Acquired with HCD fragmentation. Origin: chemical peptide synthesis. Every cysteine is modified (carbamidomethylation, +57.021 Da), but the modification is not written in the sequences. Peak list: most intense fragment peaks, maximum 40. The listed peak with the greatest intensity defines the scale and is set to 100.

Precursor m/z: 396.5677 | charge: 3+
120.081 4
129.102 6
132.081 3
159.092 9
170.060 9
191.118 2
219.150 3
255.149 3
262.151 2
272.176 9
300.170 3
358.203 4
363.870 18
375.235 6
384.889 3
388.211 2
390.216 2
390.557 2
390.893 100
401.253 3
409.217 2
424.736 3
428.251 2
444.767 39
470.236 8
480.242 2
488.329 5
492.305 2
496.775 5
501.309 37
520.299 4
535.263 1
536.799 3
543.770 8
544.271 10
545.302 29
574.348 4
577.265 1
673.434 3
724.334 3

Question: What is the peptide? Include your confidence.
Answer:
#1 WLSQGKILSR 99%

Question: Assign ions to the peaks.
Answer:
imm(W)	159.092
y2	262.151
a2	272.176
b2	300.170
y3-NH3	358.203
y3	375.235
p-NH3 3+	390.893
y7 2+	401.253
y8 2+	444.767
y9-H2O 2+	492.305
y9 2+	501.309
y6	673.434

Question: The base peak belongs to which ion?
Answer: The signal at m/z 390.893 corresponds to p-NH3 3+, namely the whole peptide after loss of ammonia.